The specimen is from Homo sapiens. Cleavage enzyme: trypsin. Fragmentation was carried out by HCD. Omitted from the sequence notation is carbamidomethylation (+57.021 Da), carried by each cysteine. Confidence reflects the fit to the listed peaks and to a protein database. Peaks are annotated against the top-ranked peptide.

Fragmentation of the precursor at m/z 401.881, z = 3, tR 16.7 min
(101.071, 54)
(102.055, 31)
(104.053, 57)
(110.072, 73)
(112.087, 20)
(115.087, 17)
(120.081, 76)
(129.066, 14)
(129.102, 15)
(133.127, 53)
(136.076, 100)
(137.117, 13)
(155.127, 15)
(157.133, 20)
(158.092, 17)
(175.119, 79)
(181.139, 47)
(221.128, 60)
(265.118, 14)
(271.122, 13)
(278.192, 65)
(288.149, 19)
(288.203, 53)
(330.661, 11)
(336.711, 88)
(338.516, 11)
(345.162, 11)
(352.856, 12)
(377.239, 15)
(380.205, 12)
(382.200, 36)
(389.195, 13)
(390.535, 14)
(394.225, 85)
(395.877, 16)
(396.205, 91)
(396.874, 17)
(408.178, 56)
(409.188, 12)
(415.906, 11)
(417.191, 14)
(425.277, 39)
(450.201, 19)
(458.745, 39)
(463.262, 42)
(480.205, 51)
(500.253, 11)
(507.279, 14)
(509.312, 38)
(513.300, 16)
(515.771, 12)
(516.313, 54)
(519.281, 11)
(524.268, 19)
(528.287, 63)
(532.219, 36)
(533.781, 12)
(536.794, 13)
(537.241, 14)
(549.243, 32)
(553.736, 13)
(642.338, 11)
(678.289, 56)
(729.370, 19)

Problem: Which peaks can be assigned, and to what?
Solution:
- 102.06: imm. E
- 104.05: imm. M
- 112.09: imm. R-NH3
- 158.09: y(1)-NH3
- 175.12: y(1)
- 271.12: b(2)-NH3
- 288.15: b(2)
- 288.20: y(2)
- 336.71: y(5)++
- 389.20: a(3)
- 394.23: y(6)++
- 395.88: parent-H2O+++
- 396.21: parent-NH3+++
- 409.19: b(6)++
- 417.19: b(3)
- 450.20: b(7)-NH3++
- 458.75: y(7)++
- 516.31: y(4)
- 528.29: y(8)-NH3++
- 532.22: b(4)
- 536.79: y(8)++

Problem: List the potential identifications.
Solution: MREDREVLR
Estimated confidence: confident

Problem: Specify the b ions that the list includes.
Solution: b2, b3, b4 and b6.

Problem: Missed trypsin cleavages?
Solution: 2 skipped, after R2 and R5.

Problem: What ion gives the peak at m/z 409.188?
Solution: m/z 409.188 is identified as b(6)++, representing the first 6 residues (MREDRE), charge 2+.